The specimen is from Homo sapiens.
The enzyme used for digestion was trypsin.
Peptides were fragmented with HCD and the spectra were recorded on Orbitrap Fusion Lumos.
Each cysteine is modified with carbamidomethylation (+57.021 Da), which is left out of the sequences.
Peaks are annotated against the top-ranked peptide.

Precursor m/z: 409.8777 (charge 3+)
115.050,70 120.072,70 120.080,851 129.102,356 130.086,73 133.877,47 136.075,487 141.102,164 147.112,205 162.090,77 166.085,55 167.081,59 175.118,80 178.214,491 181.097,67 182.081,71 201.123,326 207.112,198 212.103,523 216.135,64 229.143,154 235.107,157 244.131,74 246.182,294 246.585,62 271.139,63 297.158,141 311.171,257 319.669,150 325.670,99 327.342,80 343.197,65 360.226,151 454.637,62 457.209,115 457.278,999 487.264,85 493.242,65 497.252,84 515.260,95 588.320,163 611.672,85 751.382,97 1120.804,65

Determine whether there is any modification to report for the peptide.
Yes, the following: a diglycine remnant of ubiquitin on K3.

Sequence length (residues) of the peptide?
9 residues.

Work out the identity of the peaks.
147.112: y1 +K, 246.182: y2 +V, 360.226: y3 +N, 457.278: y4 +P, 229.143: y4²⁺, 588.320: y5 +M, 751.382: y6 +Y, 235.107: b2 +FS, 129.102: y1-H2O, 130.086: y1-NH3, 343.197: y3-NH3, 207.112: a2, 212.103: internal-PN, 311.171: internal-PNV, 493.242: internal-SK[+114.0429]Y, 120.080: Imm-F, 136.075: Imm-Y

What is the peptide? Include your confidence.
FSK[+114.0429]YMPNVK
Conf.: 99%